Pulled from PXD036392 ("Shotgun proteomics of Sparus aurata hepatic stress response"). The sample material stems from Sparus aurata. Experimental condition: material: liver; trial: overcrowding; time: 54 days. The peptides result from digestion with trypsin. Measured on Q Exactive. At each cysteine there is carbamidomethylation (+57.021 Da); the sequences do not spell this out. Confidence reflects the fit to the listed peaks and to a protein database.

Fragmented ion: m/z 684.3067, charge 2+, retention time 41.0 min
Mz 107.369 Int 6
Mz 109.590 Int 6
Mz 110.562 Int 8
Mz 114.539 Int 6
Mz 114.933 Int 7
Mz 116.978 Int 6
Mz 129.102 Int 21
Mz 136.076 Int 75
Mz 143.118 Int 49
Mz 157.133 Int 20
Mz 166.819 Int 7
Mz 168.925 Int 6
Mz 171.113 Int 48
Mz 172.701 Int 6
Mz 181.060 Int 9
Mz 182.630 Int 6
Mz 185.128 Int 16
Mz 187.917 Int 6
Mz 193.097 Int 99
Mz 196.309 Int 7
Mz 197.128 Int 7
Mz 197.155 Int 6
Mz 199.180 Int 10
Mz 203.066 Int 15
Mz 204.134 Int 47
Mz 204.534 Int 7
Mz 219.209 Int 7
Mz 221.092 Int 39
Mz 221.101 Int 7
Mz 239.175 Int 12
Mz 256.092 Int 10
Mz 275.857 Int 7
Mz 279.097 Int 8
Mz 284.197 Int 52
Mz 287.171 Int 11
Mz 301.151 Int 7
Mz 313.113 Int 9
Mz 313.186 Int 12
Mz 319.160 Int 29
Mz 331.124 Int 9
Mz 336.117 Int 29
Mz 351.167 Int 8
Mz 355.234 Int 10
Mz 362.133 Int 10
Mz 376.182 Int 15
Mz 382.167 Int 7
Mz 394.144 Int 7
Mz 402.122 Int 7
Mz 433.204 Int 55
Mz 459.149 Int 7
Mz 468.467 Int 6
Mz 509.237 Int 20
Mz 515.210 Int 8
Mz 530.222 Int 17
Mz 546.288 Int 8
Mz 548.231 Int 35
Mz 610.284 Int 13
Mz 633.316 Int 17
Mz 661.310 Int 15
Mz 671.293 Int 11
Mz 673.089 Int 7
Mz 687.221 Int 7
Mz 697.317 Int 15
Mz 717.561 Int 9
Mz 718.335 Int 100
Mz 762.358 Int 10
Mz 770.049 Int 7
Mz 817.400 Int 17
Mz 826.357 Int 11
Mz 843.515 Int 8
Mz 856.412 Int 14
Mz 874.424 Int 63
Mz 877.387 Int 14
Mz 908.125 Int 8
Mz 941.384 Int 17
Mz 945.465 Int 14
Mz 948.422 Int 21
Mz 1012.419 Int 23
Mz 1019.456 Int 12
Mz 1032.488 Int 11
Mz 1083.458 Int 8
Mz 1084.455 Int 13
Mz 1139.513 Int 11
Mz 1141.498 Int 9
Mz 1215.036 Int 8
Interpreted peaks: 129.102 (y1-H2O), 136.076 (imm Y), 143.118 (int(GI-CO)), 171.113 (int(GI)), 193.097 (a2), 203.066 (int(DS)), 204.134 (y2), 221.092 (b2), 279.097 (int(YD)), 301.151 (y3-H2O), 319.160 (y3), 331.124 (int(DSAG)), 336.117 (b3), 376.182 (y4), 433.204 (y5), 530.222 (y6-H2O), 548.231 (y6), 661.310 (y7), 718.335 (y8), 817.400 (y9), 856.412 (y10-H2O), 874.424 (y10), 945.465 (y11), 1032.488 (y12)
Assignment: GYDSAGVGIDGGN[+0.9840]GK
ID confidence: almost certain, 99%
Molecular formula: C56H86N16O24
Precursor mass error: -0.9 ppm
Explained intensity: 57%
Protein: glutamine--fructose-6-phosphate transaminase (isomerizing) (GFPT1, A0A671UHW3)
Residues: 34-48
Taxon: Sparus aurata
Residues whose order the peaks leave open: G1-Y2, G14-K15